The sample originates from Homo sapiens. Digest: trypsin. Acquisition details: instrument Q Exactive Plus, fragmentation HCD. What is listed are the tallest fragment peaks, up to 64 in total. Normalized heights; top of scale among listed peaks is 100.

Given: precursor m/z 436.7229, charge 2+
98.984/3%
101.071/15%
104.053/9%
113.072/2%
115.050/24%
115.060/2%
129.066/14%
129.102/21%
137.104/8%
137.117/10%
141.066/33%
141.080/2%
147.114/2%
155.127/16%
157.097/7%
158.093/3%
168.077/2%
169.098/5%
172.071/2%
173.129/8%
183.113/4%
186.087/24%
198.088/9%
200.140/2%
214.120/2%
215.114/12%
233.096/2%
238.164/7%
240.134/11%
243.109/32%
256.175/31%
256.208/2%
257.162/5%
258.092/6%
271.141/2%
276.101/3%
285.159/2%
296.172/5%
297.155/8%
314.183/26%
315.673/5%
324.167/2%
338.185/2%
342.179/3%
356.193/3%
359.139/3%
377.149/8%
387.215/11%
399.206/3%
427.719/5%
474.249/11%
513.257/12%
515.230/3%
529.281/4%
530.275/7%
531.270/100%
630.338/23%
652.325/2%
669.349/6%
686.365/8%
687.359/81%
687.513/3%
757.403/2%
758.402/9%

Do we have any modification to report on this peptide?
Yes, it carries a heavy SILAC label on K10.

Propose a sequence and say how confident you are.
GGAGVGSMTK[+8.0142], 99%

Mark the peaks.
101.071	internal GA-CO
104.053	immonium M
115.050	b2
129.066	internal GA
129.102	internal GV-CO
137.117	y1-H2O
155.127	y1
157.097	internal GV
158.093	a3
168.077	b3-H2O
186.087	b3
214.120	internal GVG
215.114	a4
233.096	internal MT
238.164	y2-H2O
243.109	b4
256.175	y2
258.092	internal GSM-H2O
276.101	internal GSM
285.159	internal GAGV
314.183	a5
315.673	y6 2+
324.167	b5-H2O
342.179	b5
377.149	internal GSMT
387.215	y3
427.719	precursor-H2O 2+
474.249	y4
513.257	y5-H2O
531.270	y5
630.338	y6
669.349	y7-H2O
687.359	y7
758.402	y8

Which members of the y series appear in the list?
y1, y2, y3, y4, y5, y6, y7 and y8.

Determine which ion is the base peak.
That's y5 at m/z 531.270, in other words the last 5 residues (GSMTK), charge 1+.

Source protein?
Small ribosomal subunit protein eS19 (RPS19, P39019), residues 68 to 77.